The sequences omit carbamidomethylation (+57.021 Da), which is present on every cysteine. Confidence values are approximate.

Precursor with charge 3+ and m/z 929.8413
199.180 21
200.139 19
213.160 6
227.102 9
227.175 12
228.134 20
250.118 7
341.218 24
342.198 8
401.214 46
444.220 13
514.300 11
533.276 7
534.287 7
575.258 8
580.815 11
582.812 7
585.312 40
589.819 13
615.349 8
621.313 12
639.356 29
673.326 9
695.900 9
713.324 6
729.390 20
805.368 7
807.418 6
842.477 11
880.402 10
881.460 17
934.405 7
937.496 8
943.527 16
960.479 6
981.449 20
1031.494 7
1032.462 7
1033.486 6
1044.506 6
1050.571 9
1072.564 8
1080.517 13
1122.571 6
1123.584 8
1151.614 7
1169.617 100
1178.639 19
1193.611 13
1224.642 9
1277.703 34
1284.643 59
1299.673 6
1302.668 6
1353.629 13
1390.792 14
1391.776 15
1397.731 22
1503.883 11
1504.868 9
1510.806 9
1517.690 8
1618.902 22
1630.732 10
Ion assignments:
y3 +PER 401.214
y4 +L 514.300
y5 +T 615.349
y6 +N 729.390
y7 +L 842.477
y8 +T 943.527
y9 +E 1072.564
y10 +P 1169.617
y10++ 585.312
y11 +D 1284.643
y12 +I 1397.731
y13 +L 1510.806
b2 +NL 228.134
b3 +I 341.218
b8 881.460
b10++ +PS 533.276
b11 +L 1178.639
b11++ 589.819
b12 +V 1277.703
b12++ 639.356
b13 +L 1390.792
b13++ 695.900
b14 +I 1503.883
b15 +D 1618.902
y10-H2O 1151.614
b11-H2O++ 580.815
a2 200.139
int LI-CO 199.180
int LV 213.160
int PE 227.102
int LI 227.175
Best candidate: NLIGAFHQPSLVLIDPETLNTLPER, probability 99%
Theoretical neutral mass: 2786.4967 Da | Intensity explained: 69% | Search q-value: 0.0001 | Observed mass: 2786.502 Da

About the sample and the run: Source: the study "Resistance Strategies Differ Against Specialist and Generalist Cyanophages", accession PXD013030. The sample: organism: Synechococcus; treatment: cyanophage infection. Digestion protease: trypsin. The fragmentation method was HCD, and the measurements were made on Q Exactive.